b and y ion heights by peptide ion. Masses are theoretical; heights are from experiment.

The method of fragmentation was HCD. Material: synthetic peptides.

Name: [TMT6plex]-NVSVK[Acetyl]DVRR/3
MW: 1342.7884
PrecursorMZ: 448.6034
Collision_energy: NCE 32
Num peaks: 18
166.1137 2 y2 2+
175.1190 22 y1
215.6479 100 y3 2+
273.1613 4 y4 2+
344.2131 9 b1
358.2141 5 y5 2+
407.7483 3 y6 2+
430.2885 2 y3
443.2816 22 b2
451.2643 5 y7 2+
500.7986 4 y8 2+
530.3136 21 b3
545.3154 5 y4
585.3456 21 b8 2+
629.3820 12 b4
715.4210 2 y5
799.4875 3 b5
914.5145 28 b6

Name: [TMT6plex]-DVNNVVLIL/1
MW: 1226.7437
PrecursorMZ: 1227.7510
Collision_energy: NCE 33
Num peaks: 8
345.1971 18 b1
444.2656 15 b2
558.3085 17 b3
672.3514 68 b4
771.4199 97 b5
870.4882 100 b6
983.5723 76 b7
1096.6564 28 b8

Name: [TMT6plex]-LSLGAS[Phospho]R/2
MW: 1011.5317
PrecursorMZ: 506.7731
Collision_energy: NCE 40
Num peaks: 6
175.1190 55 y1
343.2543 66 b1
430.2863 70 b2
543.3704 53 b3
600.3918 100 b4
671.4290 12 b5

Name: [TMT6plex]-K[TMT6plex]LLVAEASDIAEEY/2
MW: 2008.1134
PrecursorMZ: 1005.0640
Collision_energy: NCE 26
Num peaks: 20
182.0812 8 y1
311.1237 5 y2
440.1664 3 y3
511.2035 4 y4
587.4281 4 b1
592.3943 11 b7 2+
624.2875 2 y5
635.9104 7 b8 2+
693.4238 100 b9 2+
700.5121 3 b2
749.9659 62 b10 2+
785.4844 53 b11 2+
813.5963 4 b3
850.0057 50 b12 2+
912.6647 6 b4
914.5270 42 b13 2+
983.7018 3 b5
1112.7444 3 b6
1183.7815 3 b7
1385.8405 2 b9

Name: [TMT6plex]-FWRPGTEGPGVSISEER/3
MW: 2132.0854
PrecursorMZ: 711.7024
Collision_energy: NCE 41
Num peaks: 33
175.1190 100 y1
304.1616 70 y2
360.2132 9 b3 2+
377.2386 34 b1
433.2041 6 y3
487.7741 3 b6 2+
520.2361 17 y4
552.2954 15 b7 2+
563.3179 22 b2
580.8062 17 b8 2+
629.3325 5 b9 2+
633.3203 10 y5
657.8433 56 b10 2+
707.3774 24 b11 2+
719.4191 7 b3
720.3522 42 y6
750.8935 39 b12 2+
807.4355 6 b13 2+
819.4207 12 y7
850.9515 5 b14 2+
873.4933 2 b5
876.4421 24 y8
878.9343 3 y16 2+
915.4728 4 b15 2+
973.4949 18 y9
979.9941 8 b16 2+
1030.5164 33 y10
1103.5835 5 b7
1159.5590 8 y11
1260.6067 4 y12
1314.6792 5 b10
1317.6281 6 y13
1414.6809 24 y14

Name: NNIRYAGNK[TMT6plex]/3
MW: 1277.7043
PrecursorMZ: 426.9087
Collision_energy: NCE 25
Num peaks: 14
229.0931 21 b2
245.6630 8 y2 2+
274.1737 4 y3 2+
376.2757 86 y1
391.2239 43 y5 2+
469.2745 64 y6 2+
490.3187 27 y2
498.2783 4 b4
525.8165 100 y7 2+
547.3401 53 y3
582.8380 48 y8 2+
661.3416 6 b5
781.4406 4 y5
789.4002 7 b7

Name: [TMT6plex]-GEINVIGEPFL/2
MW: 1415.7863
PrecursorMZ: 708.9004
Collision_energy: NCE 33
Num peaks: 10
279.1703 29 y2
376.2231 100 y3
416.2343 6 b2
505.2657 1 y4
529.3184 8 b3
643.3613 36 b4
742.4297 62 b5
855.5137 40 b6
912.5352 26 b7
1041.5778 99 b8

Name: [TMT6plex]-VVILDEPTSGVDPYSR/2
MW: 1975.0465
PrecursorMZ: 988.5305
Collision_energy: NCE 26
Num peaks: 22
175.1190 3 y1
329.2386 15 b1
428.3070 15 b2
522.2671 100 y4
541.3911 15 b3
637.2940 2 y5
654.4752 10 b4
769.5021 29 b5
793.3839 1 y7
880.4159 1 y8
898.5447 19 b6
981.4636 1 y9
1078.5164 14 y10
1096.6451 1 b8
1183.6771 1 b9
1207.5590 16 y11
1322.5859 7 y12
1339.7671 2 b11
1435.6699 7 y13
1454.7939 36 b12
1548.7540 5 y14
1647.8224 5 y15

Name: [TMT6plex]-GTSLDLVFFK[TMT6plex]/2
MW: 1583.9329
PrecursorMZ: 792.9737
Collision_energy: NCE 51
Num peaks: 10
287.1917 21 b1
376.2757 14 y1
388.2393 21 b2
475.2714 28 b3
523.3442 7 y2
588.3555 11 b4
670.4125 4 y3
703.3824 100 b5
816.4664 7 b6
915.5349 1 b7

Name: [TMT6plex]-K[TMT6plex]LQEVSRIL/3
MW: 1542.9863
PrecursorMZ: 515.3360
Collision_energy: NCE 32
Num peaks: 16
132.1019 19 y1
245.1860 12 y2
294.2177 52 b1 2+
350.7597 36 b2 2+
401.2871 19 y3
414.7890 48 b3 2+
479.3103 100 b4 2+
488.3191 11 y4
528.8445 70 b5 2+
572.3605 34 b6 2+
587.3875 25 y5
650.4111 3 b7 2+
716.4301 20 y6
844.4887 16 y7
957.5728 12 y8
1143.7137 2 b6

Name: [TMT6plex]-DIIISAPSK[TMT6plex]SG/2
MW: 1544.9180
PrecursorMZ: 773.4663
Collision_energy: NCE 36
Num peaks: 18
345.1971 78 b1
352.7107 1 y5 2+
458.2812 81 b2
520.3292 9 y3
571.3653 84 b3
607.3613 5 y4
684.4493 43 b4
692.4342 13 b9 2+
704.4140 100 y5
735.9503 5 b10 2+
771.4814 33 b5
775.4511 31 y6
842.5185 22 b6
862.4832 58 y7
939.5712 1 b7
975.5672 35 y8
1088.6512 19 y9
1201.7354 8 y10

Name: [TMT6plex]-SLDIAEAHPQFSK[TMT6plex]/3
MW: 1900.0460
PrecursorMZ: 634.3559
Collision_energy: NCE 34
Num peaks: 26
232.1575 1 y2 2+
317.2022 4 b1
369.7210 2 y4 2+
376.2757 13 y1
418.2474 59 y5 2+
430.2863 2 b2
463.3078 31 y2
486.7769 8 y6 2+
522.2954 12 y7 2+
533.7902 19 b8 2+
545.3132 32 b3
582.3165 2 b9 2+
610.3762 62 y3
622.3353 1 y9 2+
646.3458 9 b10 2+
658.3973 25 b4
678.8773 5 y10 2+
719.8801 2 b11 2+
729.4344 23 b5
738.4348 19 y4
792.9328 2 y12 2+
835.4875 100 y5
858.4770 46 b6
929.5141 67 b7
972.5464 1 y6
1066.5730 10 b8

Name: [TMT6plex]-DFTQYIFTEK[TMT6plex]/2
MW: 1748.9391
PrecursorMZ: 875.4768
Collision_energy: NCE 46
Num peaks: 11
345.1971 100 b1
376.2757 27 y1
492.2656 37 b2
505.3183 12 y2
593.3132 38 b3
606.3660 12 y3
721.3718 54 b4
753.4344 10 y4
884.4351 19 b5
997.5192 4 b6
1029.5818 1 y6